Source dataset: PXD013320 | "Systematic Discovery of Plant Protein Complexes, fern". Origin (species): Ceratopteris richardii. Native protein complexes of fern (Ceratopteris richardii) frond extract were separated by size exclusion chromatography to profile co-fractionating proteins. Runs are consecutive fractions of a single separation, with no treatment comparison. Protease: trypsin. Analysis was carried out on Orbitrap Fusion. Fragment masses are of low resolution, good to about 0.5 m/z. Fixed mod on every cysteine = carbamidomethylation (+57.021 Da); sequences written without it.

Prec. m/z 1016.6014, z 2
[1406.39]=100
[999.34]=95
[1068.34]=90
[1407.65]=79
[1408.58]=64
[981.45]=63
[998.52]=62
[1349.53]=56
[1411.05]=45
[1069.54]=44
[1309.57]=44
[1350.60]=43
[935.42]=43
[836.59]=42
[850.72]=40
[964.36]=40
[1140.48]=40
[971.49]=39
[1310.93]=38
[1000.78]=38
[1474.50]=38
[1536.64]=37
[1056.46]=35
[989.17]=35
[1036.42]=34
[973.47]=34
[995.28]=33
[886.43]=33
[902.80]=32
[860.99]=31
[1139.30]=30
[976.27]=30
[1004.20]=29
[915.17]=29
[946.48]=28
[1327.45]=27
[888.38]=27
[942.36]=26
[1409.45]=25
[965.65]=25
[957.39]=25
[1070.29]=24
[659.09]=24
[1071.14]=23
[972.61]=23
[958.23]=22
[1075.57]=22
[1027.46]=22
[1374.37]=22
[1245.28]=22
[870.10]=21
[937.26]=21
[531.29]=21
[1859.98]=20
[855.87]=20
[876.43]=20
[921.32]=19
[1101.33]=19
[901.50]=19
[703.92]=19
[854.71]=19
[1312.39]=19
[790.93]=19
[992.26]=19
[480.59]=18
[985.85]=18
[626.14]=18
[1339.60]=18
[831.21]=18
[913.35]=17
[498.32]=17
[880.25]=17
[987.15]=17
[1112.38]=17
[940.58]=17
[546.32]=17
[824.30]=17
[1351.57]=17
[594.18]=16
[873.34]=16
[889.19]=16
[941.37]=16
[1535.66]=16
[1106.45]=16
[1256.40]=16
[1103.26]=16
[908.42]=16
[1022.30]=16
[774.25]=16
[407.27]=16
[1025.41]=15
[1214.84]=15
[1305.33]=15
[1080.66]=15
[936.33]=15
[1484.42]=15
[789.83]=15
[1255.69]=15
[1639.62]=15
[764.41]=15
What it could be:
1. SLLALQGPLAPTVLQHFVK (99%)
Modifications: none
Error: +0.1 ppm
Intensity explained: 20%
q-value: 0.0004
Protein: Aminomethyltransferase (KP509_22G062500, A0A8T2S6V1)
Residues whose order the peaks leave open: S1-A4, P8-L9, V13-H16, F17-K19
What each peak is: y7 870.10, y8 971.49, y9 1068.34, y10 1139.30, y12 1349.53, y13 1406.39, y13^2 703.92, y15^2 824.30, b5 498.32, b6 626.14, b10 964.36, b16 1639.62, b10-18 946.48, y8 iso1 972.61, y12 iso1 1350.60